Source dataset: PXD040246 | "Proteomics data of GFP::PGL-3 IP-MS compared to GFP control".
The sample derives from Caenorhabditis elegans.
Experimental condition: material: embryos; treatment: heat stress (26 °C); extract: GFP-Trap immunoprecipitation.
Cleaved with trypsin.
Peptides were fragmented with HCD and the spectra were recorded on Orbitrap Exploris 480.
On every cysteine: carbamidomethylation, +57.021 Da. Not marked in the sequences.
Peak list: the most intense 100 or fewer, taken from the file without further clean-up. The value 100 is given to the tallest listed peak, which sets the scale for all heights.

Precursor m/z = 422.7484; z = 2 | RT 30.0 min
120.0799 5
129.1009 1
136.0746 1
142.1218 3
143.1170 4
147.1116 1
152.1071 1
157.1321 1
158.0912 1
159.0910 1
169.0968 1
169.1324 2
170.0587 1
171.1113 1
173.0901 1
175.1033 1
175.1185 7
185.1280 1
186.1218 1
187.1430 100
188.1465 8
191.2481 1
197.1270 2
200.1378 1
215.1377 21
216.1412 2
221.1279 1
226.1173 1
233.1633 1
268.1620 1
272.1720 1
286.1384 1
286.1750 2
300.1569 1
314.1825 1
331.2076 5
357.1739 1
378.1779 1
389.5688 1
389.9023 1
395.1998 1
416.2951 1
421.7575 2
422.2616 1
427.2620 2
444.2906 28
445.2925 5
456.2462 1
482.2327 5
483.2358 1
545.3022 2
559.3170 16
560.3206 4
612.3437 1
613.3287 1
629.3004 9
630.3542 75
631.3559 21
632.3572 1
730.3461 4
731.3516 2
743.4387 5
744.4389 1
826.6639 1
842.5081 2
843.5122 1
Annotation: 143.1170 internal-LG-CO | 157.1321 internal-LA-CO | 158.0912 y1-NH3+ | 171.1113 internal-LG | 175.1185 y1+ | 185.1280 internal-LA | 187.1430 a2+ | 188.1465 a2+ isotope | 197.1270 b2-H2O+ | 215.1377 b2+ | 216.1412 b2+ isotope | 268.1620 b3-H2O+ | 286.1384 internal-DLG | 286.1750 b3+ | 300.1569 internal-LAD | 314.1825 y3-NH3+ | 331.2076 y3+ | 357.1739 internal-ADLG | 427.2620 y4-NH3+ | 444.2906 y4+ | 445.2925 y4+ isotope | 559.3170 y5+ | 560.3206 y5+ isotope | 612.3437 y6-H2O+ | 613.3287 y6-NH3+ | 630.3542 y6+ | 631.3559 y6+ isotope | 632.3572 y6+ 2nd isotope | 743.4387 y7+ | 744.4389 y7+ isotope
Hits:
1. TLADLGVR: confident, 99%
PTMs: none; Formula: C36H65N11O12; Calculated mass: 843.4814 Da; Mass error: +1.0 ppm; Intensity explained: 85%; Bond coverage: 6 of 7; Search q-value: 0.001; Protein: NADH dehydrogenase [ubiquinone] 1 alpha subcomplex subunit 9, mitochondrial (nduf-9, Q9N3H3); Precursor neutral mass: 843.482 Da; Residues the ladder does not order: G6-V7